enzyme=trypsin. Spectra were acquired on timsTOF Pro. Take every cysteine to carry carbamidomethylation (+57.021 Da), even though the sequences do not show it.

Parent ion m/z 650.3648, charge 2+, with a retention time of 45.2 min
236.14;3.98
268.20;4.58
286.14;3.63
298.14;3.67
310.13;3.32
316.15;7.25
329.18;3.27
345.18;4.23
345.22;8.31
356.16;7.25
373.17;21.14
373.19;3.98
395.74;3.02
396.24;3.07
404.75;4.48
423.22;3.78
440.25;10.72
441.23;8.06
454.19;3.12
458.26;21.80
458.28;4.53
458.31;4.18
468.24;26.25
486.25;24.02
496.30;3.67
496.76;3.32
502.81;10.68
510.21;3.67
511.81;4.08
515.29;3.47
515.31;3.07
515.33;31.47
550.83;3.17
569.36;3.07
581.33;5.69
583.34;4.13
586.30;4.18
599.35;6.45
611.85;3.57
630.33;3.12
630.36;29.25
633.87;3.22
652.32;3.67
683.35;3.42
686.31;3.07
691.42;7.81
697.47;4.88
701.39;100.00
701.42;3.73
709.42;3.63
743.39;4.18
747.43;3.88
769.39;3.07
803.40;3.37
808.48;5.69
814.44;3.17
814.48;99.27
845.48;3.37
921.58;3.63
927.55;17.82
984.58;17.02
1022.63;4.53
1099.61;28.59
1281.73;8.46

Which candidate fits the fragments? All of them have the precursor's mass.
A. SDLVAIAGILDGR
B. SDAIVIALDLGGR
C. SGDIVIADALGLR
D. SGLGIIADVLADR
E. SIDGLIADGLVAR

Option: E; peptide: SIDGLIADGLVAR. b and y ions matched to peaks: 7 for A, 5 for B, 4 for C, 0 for D and 13 for E.

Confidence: high, 99%
Ion assignments:
| m/z | ion |
|---|---|
| 345.22 | y3 |
| 458.31 | y4 |
| 515.33 | y5 |
| 630.36 | y6 |
| 701.39 | y7 |
| 814.48 | y8 |
| 927.55 | y9 |
| 984.58 | y10 |
| 1099.61 | y11 |
| 316.15 | b3 |
| 373.17 | b4 |
| 486.25 | b5 |
| 599.35 | b6 |
| 298.14 | b3-H2O |
| 468.24 | b5-H2O |
| 581.33 | b6-H2O |
| 345.18 | a4 |
| 458.26 | a5 |
| 286.14 | int IDG |